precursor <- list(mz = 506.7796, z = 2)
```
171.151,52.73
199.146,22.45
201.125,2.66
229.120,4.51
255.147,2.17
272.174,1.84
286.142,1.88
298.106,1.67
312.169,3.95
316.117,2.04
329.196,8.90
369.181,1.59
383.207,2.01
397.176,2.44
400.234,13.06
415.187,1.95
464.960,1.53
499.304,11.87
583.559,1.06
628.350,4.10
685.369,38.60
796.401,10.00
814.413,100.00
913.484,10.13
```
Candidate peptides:
#1 VVEGEVAGPR, probability 0.99
Modifications: none | Precursor mass error: +9.6 ppm | Intensity explained: 98% | Cleavages seen: 8 of 9 | Protein match: Leucine-rich repeat and immunoglobulin-like domain-containing nogo receptor-interacting protein 2 (LINGO2, Q7L985) | Position in protein: 590-599 | Neutral mass: 1011.545 Da
Fragment matches: 171.15: a2, 199.15: b2, 201.13: internal VE-CO, 229.12: internal VE, 255.15: y2-NH3, 272.17: y2, 286.14: internal VEG, 298.11: internal EGE-H2O, 312.17: y3-NH3, 316.12: internal EGE, 329.20: y3, 383.21: y4-NH3, 400.23: y4, 415.19: internal VEGE, 499.30: y5, 628.35: y6, 685.37: y7, 796.40: y8-H2O, 814.41: y8, 913.48: y9

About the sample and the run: Species: Homo sapiens. Fragmentation was done with HCD.